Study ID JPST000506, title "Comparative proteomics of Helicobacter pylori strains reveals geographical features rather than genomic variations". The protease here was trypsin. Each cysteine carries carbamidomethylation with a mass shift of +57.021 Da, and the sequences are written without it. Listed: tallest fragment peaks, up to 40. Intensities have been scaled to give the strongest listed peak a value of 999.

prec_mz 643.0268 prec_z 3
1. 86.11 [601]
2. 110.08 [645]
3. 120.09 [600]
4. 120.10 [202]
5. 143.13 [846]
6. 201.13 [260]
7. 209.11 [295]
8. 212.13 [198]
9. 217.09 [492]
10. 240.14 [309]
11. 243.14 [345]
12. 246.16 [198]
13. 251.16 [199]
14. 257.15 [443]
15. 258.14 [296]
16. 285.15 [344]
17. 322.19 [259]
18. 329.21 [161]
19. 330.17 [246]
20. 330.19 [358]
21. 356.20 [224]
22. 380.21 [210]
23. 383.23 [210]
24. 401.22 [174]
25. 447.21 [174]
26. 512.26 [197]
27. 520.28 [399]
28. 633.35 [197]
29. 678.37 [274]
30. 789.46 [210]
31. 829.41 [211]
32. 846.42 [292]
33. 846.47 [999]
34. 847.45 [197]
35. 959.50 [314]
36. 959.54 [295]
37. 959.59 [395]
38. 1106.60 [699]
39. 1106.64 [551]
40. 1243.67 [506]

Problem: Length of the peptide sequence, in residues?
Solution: Number of residues: 18.

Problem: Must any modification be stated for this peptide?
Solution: No.

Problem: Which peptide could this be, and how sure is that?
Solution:
1. GLSELALHFLGGVLHHAR (firm)

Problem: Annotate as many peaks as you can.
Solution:
  240.14 b3-H2O
  246.16 y2
  258.14 b3
  322.19 int ALH
  330.17 int LSE
  383.23 y3
  520.28 y4
  633.35 y5
  789.46 y7
  829.41 y8-NH3
  846.47 y8
  959.54 y9
  1106.64 y10
  1243.67 y11

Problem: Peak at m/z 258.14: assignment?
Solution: Assignment for m/z 258.14: b3, i.e. the first 3 residues (GLS), charge 1+.

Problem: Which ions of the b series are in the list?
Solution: b3.

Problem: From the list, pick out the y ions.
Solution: y2, y3, y4, y5, y7, y8, y9, y10 and y11.

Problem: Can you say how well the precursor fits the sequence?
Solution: The theoretical value, m/z 643.0269, yields a relative error of -0.1 ppm.